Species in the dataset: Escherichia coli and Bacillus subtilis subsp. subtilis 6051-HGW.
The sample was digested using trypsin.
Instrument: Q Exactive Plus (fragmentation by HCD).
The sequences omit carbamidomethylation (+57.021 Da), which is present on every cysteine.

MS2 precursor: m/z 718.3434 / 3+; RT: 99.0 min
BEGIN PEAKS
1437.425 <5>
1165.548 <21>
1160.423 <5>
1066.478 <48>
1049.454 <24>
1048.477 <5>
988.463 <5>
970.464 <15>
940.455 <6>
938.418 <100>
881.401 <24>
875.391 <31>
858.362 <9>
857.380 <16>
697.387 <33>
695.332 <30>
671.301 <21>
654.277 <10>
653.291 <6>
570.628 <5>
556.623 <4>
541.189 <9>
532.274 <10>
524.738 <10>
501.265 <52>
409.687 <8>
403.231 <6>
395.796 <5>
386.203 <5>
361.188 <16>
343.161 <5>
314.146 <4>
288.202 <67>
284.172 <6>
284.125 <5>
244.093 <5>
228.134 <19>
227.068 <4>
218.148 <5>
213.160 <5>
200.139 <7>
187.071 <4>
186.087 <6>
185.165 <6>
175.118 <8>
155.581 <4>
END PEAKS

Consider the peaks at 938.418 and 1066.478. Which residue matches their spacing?
For a gap of 128.060, the match is glutamine (Q), with residue mass 128.059.

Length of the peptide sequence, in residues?
19 amino acid residues.

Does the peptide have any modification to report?
None.

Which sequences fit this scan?
QDEQGLFGIVQGGEYEDLR (secure, 99%)

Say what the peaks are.
175.118 = y1; 288.202 = y2; 403.231 = y3; 532.274 = y4; 695.332 = y5; 881.401 = y7; 938.418 = y8; 1066.478 = y9; 1165.548 = y10; 244.093 = b2; 671.301 = b6; 875.391 = b8; 988.463 = b9; 386.203 = y3-NH3; 1048.477 = y9-H2O; 1049.454 = y9-NH3; 524.738 = y9-H2O²⁺; 227.068 = b2-NH3; 541.189 = b5-NH3; 653.291 = b6-H2O; 654.277 = b6-NH3; 857.380 = b8-H2O; 858.362 = b8-NH3; 970.464 = b9-H2O; 185.165 = internal-IV-CO; 186.087 = internal-QG; 187.071 = internal-GE; 200.139 = internal-VQ-CO; 213.160 = internal-IV; 228.134 = internal-VQ

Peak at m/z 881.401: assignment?
The signal at m/z 881.401 is annotated y7: the last 7 residues (GEYEDLR), charge 1+.